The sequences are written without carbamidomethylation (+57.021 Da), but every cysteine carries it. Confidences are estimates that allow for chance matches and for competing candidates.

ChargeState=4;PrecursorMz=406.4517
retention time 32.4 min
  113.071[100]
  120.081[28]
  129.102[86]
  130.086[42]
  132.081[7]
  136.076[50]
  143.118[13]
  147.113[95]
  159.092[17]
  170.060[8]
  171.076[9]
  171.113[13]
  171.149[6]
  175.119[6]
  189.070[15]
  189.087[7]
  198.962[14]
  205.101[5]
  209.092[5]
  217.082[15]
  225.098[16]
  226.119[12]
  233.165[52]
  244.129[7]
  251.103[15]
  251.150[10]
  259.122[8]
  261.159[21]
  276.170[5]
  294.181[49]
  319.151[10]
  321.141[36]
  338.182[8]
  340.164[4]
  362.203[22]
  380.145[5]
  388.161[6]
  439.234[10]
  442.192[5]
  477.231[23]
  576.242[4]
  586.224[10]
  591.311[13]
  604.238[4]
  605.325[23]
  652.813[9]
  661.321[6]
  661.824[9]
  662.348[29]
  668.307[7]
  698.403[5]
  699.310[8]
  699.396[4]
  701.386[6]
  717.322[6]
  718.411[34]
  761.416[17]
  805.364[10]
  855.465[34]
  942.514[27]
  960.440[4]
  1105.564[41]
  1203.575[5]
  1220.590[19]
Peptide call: LGMTDYSHLKDTNK
Confidence in the match: confident
Modified residues: none
Explained intensity: 54%
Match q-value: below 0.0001
Measured neutral mass: 1621.778 Da
Peaks accounted for:
- y1, 147.113
- y1-H2O, 129.102
- immonium Y, 136.076
- y1-NH3, 130.086
- y9, 1105.564
- y7, 855.465
- y6, 718.411
- y4, 477.231
- y5, 605.325
- y3, 362.203
- y2, 261.159
- y10, 1220.590
- int SH, 225.098
- int YS, 251.103
- int GM, 189.070
- int TD, 217.082
- b2, 171.113
- a2, 143.118
- int HL, 251.150
- y11-NH3(2+), 652.813
- int SHL, 338.182
- int TD-CO, 189.087
- y2-NH3, 244.129
- y6-NH3, 701.386
- y11(2+), 661.321
- int YSH, 388.161
- int TDY, 380.145
- y10-NH3, 1203.575

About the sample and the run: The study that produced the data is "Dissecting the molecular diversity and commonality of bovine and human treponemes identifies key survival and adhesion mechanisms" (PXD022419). Proteolysis was carried out with trypsin. Tandem mass spectra were obtained on Q Exactive.